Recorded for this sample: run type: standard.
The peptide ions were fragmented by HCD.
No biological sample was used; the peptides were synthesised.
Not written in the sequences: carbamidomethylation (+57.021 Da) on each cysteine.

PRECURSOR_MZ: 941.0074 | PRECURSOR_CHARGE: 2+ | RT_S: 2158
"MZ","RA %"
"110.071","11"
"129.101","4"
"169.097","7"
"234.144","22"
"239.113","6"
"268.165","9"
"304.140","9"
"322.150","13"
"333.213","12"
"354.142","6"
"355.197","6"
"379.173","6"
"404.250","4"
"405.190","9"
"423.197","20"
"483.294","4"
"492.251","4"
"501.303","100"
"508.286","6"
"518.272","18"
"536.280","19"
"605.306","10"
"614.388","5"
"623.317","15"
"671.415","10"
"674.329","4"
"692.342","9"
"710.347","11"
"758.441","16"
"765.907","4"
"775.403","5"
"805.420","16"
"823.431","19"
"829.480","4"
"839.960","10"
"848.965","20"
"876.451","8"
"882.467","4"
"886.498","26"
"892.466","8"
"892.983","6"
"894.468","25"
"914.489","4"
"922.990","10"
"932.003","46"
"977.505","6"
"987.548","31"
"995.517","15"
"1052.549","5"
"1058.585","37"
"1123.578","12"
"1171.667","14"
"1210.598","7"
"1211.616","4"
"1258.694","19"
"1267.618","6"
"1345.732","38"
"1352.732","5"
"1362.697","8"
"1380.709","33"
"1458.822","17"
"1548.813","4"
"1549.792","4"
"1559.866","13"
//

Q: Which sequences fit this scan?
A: PSHTLSSLATGASGLPAVSK
Probability: 0.95
Close rivals: SPHTLSSLATGASGLPAVSK (confidence 0.05)
These differ by one swap of neighbours.

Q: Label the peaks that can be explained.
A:
  110.07 imm(H)
  129.10 y1-18
  169.10 internal-PA
  234.14 y2
  239.11 internal-HT
  268.17 internal-GLP
  304.14 b3-18
  322.15 b3
  333.21 y3
  355.20 internal-SGLP
  404.25 y4
  405.19 b4-18
  423.20 b4
  483.29 y5-18
  501.30 y5
  508.29 a5
  518.27 b5-18
  536.28 b5
  605.31 b6-18
  614.39 y6
  623.32 b6
  671.42 y7
  692.34 b7-18
  710.35 b7
  758.44 y8
  765.91 b17-18(2+)
  805.42 b8-18
  823.43 b8
  829.48 y9
  839.96 y18-18(2+)
  848.97 y18(2+)
  876.45 b9-18
  886.50 y10
  894.47 b9
  932.00 p-18(2+)
  977.51 b10-18
  987.55 y11
  995.52 b10
  1052.55 b11
  1058.59 y12
  1123.58 b12
  1171.67 y13
  1210.60 b13
  1258.69 y14
  1267.62 b14
  1345.73 y15
  1362.70 b15-18
  1380.71 b15
  1458.82 y16
  1548.81 b17
  1559.87 y17

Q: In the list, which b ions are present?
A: b3, b4, b5, b6, b7, b8, b9, b10, b11, b12, b13, b14, b15 and b17.

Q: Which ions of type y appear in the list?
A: y2, y3, y4, y5, y6, y7, y8, y9, y10, y11, y12, y13, y14, y15, y16, y17 and y18.

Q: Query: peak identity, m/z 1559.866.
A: Ion: y17. m/z: 1559.866. Corresponds to the last 17 residues (TLSSLATGASGLPAVSK), charge 1+.